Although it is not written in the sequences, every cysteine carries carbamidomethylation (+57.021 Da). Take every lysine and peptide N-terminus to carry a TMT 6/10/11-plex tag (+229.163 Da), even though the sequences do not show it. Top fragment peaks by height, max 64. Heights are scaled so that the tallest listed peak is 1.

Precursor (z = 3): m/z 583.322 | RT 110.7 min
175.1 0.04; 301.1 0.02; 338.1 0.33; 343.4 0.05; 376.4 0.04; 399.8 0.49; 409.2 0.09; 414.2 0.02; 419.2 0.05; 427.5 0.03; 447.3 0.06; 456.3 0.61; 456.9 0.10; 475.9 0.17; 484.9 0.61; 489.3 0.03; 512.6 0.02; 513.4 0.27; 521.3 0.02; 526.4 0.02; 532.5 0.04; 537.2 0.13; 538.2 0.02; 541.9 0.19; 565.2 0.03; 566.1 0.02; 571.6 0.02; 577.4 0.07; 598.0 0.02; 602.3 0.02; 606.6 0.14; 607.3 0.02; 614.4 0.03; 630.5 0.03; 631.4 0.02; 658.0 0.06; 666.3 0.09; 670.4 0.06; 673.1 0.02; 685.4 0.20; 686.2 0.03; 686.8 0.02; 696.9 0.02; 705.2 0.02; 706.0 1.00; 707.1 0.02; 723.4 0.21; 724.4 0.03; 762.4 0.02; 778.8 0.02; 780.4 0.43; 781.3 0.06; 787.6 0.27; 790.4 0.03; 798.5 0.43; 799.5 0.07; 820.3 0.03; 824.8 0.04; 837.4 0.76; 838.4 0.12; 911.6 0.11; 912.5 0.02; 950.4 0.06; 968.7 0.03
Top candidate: AALEALLGGGEQAYR
Confidence: 99%
Alternatives: nothing close
Elemental formula: C74[13C]4H127N20[15N]O24
Theoretical neutral mass: 1746.9467 Da
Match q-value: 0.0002
From protein: Protein FAM83F (FAM83F, Q8NEG4)
Residues: 33-47
Neutral mass: 1746.944 Da
Peak identities: y1 (175.1); y2 (338.1); y3 (409.2); y4 (537.2); y5 (666.3); y6 (723.4); y7 (780.4); y8 (837.4); y8 2+ (419.2); y9 (950.4); y10 2+ (532.5); b1 (301.1); b4 (614.4); b5 (685.4); b6 (798.5); b6 2+ (399.8); b7 (911.6); b7 2+ (456.3); b8 (968.7); b8 2+ (484.9); b9 2+ (513.4); b10 2+ (541.9); b11 2+ (606.6); b12 2+ (670.4); b13 2+ (706.0); b14 2+ (787.6); y6-H2O (705.2); y7-H2O (762.4); y8-NH3 (820.3); b7-H2O 2+ (447.3); b13-H2O 2+ (696.9); y9 2+ or b8-H2O 2+ (475.9); y4 iso1 (538.2); y7 iso1 (781.3); b6 iso1 (799.5); y8 iso1 (838.4); b7 iso1 (912.5)

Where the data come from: The sample was sourced from Homo sapiens. Recorded for this sample: fraction: 2. Proteins were cut into peptides with trypsin. Data were collected with CID fragmentation on Orbitrap Fusion Lumos. Low-resolution MS/MS; allow 0.5 m/z on fragment masses.